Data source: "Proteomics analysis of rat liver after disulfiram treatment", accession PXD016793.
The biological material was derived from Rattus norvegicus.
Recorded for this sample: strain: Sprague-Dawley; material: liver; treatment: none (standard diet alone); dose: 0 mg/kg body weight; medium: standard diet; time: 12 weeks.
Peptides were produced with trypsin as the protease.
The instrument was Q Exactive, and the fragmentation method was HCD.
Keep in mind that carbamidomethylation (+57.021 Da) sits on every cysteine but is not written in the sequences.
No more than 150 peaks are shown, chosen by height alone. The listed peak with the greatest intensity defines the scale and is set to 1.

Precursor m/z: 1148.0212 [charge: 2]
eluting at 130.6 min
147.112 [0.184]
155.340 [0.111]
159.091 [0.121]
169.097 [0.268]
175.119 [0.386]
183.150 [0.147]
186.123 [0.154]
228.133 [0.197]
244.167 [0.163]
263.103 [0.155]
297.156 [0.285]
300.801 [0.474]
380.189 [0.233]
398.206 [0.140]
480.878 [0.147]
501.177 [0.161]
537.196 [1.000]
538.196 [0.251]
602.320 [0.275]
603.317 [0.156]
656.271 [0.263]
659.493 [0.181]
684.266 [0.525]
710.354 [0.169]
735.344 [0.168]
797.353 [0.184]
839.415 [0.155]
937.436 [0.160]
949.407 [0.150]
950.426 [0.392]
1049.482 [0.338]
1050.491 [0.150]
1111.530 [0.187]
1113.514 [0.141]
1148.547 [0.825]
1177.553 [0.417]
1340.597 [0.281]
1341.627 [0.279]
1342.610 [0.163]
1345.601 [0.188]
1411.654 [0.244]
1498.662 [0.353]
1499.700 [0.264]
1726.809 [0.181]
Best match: (pyro)-QYFDFLSAYGAVSQGHCHPK [0.99]
Formula: C105H143N27O30S
Theoretical neutral mass: 2294.0215 Da
Intensity explained: 51%
Backbone bonds with an ion: 12 of 19
Source protein: Ornithine aminotransferase, mitochondrial (Oat, P04182)
Explained peaks: 147.11 = y1, 228.13 = internal GAV, 244.17 = y2, 263.10 = internal FD, 537.20 = b4, 538.20 = b4 iso1, 656.27 = a5, 684.27 = b5, 735.34 = y6, 797.35 = b6, 937.44 = y17++, 949.41 = b17-NH3++, 950.43 = y8, 1049.48 = y9, 1050.49 = y9 iso1, 1177.55 = y11, 1340.60 = y12, 1345.60 = b12, 1411.65 = y13, 1498.66 = y14